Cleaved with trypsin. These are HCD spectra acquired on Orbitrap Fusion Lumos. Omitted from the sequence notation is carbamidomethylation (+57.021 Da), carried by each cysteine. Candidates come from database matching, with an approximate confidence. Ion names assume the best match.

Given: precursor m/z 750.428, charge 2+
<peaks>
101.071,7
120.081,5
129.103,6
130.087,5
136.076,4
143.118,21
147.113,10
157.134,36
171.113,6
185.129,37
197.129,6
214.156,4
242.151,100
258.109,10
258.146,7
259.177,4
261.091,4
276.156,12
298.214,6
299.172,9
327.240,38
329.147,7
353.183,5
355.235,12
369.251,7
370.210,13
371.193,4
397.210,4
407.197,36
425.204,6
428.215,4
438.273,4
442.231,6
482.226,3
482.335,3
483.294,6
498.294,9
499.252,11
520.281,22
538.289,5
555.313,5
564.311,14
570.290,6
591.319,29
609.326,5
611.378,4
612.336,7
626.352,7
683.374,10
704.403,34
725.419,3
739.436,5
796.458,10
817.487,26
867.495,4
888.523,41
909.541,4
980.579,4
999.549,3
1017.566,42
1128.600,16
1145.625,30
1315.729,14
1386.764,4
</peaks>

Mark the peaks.
147.11 is y1 +K, 276.16 is y2 +E, 407.20 is y3 +M, 520.28 is y4 +I, 591.32 is y5 +A, 704.40 is y6 +L, 817.49 is y7 +I, 888.52 is y8 +A, 1017.57 is y9 +E, 1145.63 is y10 +Q, 1315.73 is y12 +GL, 1386.76 is y13 +A, 185.13 is b2 +IA, 242.15 is b3 +G, 355.24 is b4 +L, 483.29 is b5 +Q, 612.34 is b6 +E, 683.37 is b7 +A, 796.46 is b8 +I, 909.54 is b9 +L, 980.58 is b10 +A, 129.10 is y1-H2O, 130.09 is y1-NH3, 258.15 is y2-H2O, 999.55 is y9-H2O, 1128.60 is y10-NH3, 564.31 is y10-H2O++, 157.13 is a2, 214.16 is a3, 327.24 is a4, 143.12 is internal-GL-CO, 171.11 is internal-GL, 258.11 is internal-QE, 261.09 is internal-ME, 298.21 is internal-AIL, 299.17 is internal-GLQ, 329.15 is internal-QEA, 353.18 is internal-LQE-H2O, 369.25 is internal-AILA, 370.21 is internal-AGLQ, 371.19 is internal-LQE, 428.22 is internal-GLQE, 442.23 is internal-LQEA, 101.07 is imm. Q

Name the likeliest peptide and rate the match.
IAGLQEAILAIMEK (prob. 99%)

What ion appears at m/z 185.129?
The peak at m/z 185.129 belongs to b2, i.e. the first 2 residues (IA), charge 1+.

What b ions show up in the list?
b2, b3, b4, b5, b6, b7, b8, b9 and b10.